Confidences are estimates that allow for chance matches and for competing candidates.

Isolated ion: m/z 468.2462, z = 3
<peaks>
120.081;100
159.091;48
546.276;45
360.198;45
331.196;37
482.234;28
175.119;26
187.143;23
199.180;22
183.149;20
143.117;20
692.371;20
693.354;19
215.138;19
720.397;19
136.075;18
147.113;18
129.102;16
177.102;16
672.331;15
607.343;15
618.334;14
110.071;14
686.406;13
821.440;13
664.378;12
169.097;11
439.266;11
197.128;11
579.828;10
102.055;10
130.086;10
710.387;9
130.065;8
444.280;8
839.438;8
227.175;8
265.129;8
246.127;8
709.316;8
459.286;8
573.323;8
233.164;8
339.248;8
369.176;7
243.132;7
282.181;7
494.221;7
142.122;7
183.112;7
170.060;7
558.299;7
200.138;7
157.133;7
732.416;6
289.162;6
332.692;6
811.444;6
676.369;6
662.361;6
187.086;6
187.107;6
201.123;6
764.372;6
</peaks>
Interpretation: EDVRPIFWANR (confidence 0.99)
Modifications: none | Elemental formula: C64H95N19O17 | Calculated monoisotopic mass: 1401.7153 Da | Intensity explained: 39% | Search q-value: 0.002 | Precursor neutral mass: 1401.717 Da
Peak identities:
<peaks>
120.081;100 imm. F
159.091;48 imm. W
546.276;45 y4
360.198;45 y3
331.196;37 unknown
482.234;28 b4-H2O
175.119;26 y1
187.143;23 unknown
199.180;22 unknown
183.149;20 unknown
143.117;20 unknown
692.371;20 b6-H2O
693.354;19 unknown
215.138;19 unknown
720.397;19 unknown
136.075;18 unknown
147.113;18 unknown
129.102;16 unknown
177.102;16 unknown
672.331;15 unknown
607.343;15 unknown
618.334;14 unknown
110.071;14 unknown
686.406;13 unknown
821.440;13 unknown
664.378;12 unknown
169.097;11 unknown
439.266;11 unknown
197.128;11 unknown
579.828;10 y9²⁺
102.055;10 a1
130.086;10 unknown
710.387;9 b6
130.065;8 unknown
444.280;8 unknown
839.438;8 b7-H2O
227.175;8 unknown
265.129;8 y4-NH3²⁺
246.127;8 unknown
709.316;8 unknown
459.286;8 unknown
573.323;8 unknown
233.164;8 unknown
339.248;8 unknown
369.176;7 unknown
243.132;7 unknown
282.181;7 unknown
494.221;7 unknown
142.122;7 unknown
183.112;7 unknown
170.060;7 unknown
558.299;7 unknown
200.138;7 unknown
157.133;7 unknown
732.416;6 unknown
289.162;6 y2
332.692;6 unknown
811.444;6 unknown
676.369;6 unknown
662.361;6 unknown
187.086;6 unknown
187.107;6 unknown
201.123;6 unknown
764.372;6 unknown
</peaks>

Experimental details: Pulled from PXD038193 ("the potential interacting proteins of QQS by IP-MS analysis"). The sample comes from Arabidopsis thaliana. Conditions of this sample: material: anthers; time: flower stage 12-15; genotype: wild type; extract: anti-FLAG immunoprecipitation. Enzyme: trypsin. Acquisition: HCD on LTQ.